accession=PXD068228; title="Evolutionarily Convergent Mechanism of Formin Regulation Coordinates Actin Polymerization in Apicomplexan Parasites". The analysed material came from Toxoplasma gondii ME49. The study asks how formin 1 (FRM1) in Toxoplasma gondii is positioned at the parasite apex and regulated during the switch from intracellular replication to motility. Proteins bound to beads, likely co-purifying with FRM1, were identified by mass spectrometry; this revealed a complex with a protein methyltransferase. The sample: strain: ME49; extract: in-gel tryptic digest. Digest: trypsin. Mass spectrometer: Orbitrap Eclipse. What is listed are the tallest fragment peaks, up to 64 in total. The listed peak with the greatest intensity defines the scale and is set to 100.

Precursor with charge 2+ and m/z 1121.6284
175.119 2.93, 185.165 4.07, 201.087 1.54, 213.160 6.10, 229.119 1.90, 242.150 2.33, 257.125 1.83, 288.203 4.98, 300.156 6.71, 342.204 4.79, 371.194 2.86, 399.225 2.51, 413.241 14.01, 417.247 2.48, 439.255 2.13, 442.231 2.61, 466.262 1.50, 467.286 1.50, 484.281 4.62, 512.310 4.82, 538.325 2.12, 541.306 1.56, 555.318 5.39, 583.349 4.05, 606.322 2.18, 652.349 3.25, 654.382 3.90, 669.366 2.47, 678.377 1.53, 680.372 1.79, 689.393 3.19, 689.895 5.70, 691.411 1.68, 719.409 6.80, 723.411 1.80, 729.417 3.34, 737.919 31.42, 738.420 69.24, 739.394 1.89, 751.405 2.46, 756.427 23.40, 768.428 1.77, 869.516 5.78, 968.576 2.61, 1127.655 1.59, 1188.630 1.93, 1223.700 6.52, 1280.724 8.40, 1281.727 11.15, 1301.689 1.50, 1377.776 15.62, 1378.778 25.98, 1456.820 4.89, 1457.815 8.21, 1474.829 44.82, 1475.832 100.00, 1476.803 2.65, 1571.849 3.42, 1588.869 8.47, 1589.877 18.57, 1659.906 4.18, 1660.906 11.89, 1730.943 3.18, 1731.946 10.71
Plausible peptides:
* LVEAVAANPPGPGTVIPLEELR 0.99
Chemical formula: C101H168N26O31 | Calculated monoisotopic mass: 2241.2369 Da | Precursor error: +2.4 ppm | Backbone bonds with an ion: 16 of 21 | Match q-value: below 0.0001 | Taxon: Toxoplasma gondii | Observed mass: 2241.242 Da
Assignments: 175.12 y1, 288.20 y2, 417.25 y3, 756.43 y6, 869.52 y7, 968.58 y8, 1223.70 y11, 1280.72 y12, 1377.78 y13, 689.39 y13^2+, 1474.83 y14, 737.92 y14^2+, 1588.87 y15, 1659.91 y16, 1730.94 y17, 213.16 b2, 342.20 b3, 413.24 b4, 512.31 b5, 583.35 b6, 654.38 b7, 768.43 b8, 738.42 y6-H2O, 739.39 y6-NH3, 1456.82 y14-H2O, 1457.82 y14-NH3, 1571.85 y15-NH3, 751.41 b8-NH3, 185.17 a2, 201.09 int(EA), 229.12 int(VE), 242.15 int(AVA), 257.13 int(AAN), 300.16 int(VEA), 371.19 int(EAVA), 399.23 int(VEAV), 1281.73 y12 isotope, 1378.78 y13 isotope